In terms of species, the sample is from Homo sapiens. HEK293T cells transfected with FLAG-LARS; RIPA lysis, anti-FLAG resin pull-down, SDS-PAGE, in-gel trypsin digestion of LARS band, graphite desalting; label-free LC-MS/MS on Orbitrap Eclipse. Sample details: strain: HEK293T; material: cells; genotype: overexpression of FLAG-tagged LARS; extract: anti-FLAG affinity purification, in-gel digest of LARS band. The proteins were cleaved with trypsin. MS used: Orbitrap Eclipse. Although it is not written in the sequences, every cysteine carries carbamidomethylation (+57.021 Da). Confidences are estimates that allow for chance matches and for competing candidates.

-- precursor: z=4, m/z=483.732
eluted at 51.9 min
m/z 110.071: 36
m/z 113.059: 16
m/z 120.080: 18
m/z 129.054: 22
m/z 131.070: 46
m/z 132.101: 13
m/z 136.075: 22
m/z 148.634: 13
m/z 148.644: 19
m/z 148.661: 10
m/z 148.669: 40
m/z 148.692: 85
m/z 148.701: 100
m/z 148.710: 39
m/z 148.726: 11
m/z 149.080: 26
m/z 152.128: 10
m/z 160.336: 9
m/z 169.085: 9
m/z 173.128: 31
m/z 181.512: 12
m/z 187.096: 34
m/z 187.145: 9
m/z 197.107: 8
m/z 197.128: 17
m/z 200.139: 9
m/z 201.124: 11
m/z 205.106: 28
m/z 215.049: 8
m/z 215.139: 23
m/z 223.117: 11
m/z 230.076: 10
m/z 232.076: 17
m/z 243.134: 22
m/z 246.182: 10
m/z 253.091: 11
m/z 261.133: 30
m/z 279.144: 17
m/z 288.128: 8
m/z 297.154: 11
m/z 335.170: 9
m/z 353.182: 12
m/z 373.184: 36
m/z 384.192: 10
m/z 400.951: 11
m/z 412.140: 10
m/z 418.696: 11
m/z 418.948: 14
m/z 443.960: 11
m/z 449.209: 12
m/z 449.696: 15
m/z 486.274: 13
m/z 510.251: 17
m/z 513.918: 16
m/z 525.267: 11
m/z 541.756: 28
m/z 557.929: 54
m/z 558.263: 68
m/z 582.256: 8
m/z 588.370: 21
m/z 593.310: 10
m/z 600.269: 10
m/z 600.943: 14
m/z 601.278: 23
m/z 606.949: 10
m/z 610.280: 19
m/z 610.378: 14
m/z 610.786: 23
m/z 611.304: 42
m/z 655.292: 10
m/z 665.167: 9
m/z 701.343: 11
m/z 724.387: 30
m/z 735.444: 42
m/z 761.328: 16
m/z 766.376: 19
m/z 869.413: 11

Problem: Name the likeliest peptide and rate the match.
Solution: RTDLCDHALHISHDEL, 99%

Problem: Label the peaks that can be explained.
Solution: [(132.10, "y(1) +L"), (600.27, "y(5)"), (373.18, "b(3) +RTD"), (187.10, "b(3)++"), (486.27, "b(4) +L"), (761.33, "b(6) +CD"), (449.70, "b(7)++ +H"), (541.76, "b(9)++ +AL"), (610.28, "b(10)++ +H"), (557.93, "b(14)+++"), (600.94, "b(15)+++ +E"), (243.13, "y(2)-H2O"), (582.26, "y(5)-H2O"), (601.28, "b(10)-H2O++"), (701.34, "b(12)-H2O++"), (110.07, "imm(H)"), (558.26, "b(14)+++ isotope"), (610.79, "b(10)++ isotope")]

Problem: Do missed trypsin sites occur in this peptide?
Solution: Cleavage was missed after R1, for a total of 1.